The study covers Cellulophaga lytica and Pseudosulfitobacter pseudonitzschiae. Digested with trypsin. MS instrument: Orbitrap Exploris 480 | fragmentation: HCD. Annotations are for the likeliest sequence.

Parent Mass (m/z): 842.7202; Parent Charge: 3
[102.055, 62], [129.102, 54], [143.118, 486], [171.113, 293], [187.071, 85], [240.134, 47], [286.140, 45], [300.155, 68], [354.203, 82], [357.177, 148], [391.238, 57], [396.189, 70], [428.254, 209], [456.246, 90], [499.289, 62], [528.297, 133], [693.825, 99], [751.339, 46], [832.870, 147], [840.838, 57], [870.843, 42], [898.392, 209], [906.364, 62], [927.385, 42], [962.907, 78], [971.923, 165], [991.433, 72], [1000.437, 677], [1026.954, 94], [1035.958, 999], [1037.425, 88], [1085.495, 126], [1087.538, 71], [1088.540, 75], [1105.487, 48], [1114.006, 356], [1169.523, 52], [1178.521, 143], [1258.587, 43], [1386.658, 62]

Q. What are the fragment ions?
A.
391.24: y3
528.30: y4
1258.59: y10
693.83: y11^2+
751.34: y12^2+
832.87: y13^2+
898.39: y14^2+
971.92: y15^2+
1000.44: y16^2+
1035.96: y17^2+
1085.50: y18^2+
1114.01: y19^2+
1178.52: y20^2+
171.11: b2
300.16: b3
357.18: b4
456.25: b5
129.10: y1-18
1026.95: y17-18^2+
1105.49: y19-17^2+
1169.52: y20-18^2+
143.12: a2
428.25: a5
187.07: EG internal
286.14: EGV internal
102.06: immonium E

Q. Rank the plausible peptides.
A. GLEGVAGFMYDQSNEERDHMLK
Match confidence: 99%

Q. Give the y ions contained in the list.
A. y3, y4, y10, y11, y12, y13, y14, y15, y16, y17, y18, y19 and y20.

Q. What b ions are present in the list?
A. b2, b3, b4 and b5.

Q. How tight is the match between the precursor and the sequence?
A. Theoretical m/z 842.7178; mass error +2.9 ppm.